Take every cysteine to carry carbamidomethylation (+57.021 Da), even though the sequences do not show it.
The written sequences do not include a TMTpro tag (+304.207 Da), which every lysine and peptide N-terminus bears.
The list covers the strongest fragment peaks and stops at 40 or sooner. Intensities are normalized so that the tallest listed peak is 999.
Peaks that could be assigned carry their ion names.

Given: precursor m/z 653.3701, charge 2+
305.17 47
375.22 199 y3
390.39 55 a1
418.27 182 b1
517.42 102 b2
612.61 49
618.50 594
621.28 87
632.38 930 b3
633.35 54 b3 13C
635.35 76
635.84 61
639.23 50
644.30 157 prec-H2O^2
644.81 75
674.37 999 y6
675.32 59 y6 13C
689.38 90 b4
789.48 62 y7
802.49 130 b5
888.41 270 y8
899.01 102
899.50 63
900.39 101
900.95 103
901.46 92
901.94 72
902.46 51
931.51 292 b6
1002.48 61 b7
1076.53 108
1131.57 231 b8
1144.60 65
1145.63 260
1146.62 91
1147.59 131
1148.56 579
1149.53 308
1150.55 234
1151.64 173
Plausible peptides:
1) IVDGIEAER, probability 99%
Mods: only the fixed ones | Elemental formula: C50[13C]7H97N13[15N]2O19 | Calculated mass: 1304.7261 Da | Error: -0.3 ppm | Source protein: Hypothetical ATP-binding protein UPF0042, contains P-loop (KY5_1875c, A0A291Q5Y4) | Protein positions: 141-149 | Taxon: Streptomyces formicae | Neutral mass: 1304.726 Da | Stretches of unproven order: none

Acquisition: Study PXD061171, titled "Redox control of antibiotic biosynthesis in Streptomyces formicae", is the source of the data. The sample was sourced from Streptomyces formicae. Recorded for this sample: material: whole-cell biomass; medium: SFM agar; time: 5 days growth. The peptides come from proteins digested with trypsin. The measurements used Orbitrap Eclipse as the mass spectrometer and CID for fragmentation. Fragment tolerance: 0.5 m/z.